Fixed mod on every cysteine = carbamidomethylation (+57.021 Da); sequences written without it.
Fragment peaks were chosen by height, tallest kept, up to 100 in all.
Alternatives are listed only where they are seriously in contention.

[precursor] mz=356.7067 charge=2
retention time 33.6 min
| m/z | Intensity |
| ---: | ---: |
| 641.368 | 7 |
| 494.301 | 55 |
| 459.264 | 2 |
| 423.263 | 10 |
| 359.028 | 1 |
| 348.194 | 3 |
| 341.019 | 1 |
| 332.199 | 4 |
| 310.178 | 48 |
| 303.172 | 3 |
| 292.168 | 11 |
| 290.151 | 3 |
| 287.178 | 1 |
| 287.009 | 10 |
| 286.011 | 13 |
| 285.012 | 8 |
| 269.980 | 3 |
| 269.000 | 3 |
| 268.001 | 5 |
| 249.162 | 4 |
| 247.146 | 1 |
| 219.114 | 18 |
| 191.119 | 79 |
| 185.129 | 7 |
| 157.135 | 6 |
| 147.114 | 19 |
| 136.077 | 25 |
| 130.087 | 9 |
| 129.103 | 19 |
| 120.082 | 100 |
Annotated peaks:
y1	147.11
y2	310.18
y3	423.26
y4	494.30
y5	641.37
b2	219.11
b3	290.15
y1-H2O	129.10
y1-NH3	130.09
y2-H2O	292.17
a2	191.12
precursor-NH3^2	348.19
internal AL-CO	157.14
internal AL	185.13
internal FAL	332.20
imm F	120.08
imm Y	136.08
Proposed peptide: AFALYK (confidence 95%)
Mods: none | Calculated monoisotopic mass: 711.3956 Da | Intensity explained: 89% | Bond coverage: 5 of 5 | Observed mass: 711.399 Da

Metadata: Material from Homo sapiens was analysed. Fragmentation = HCD.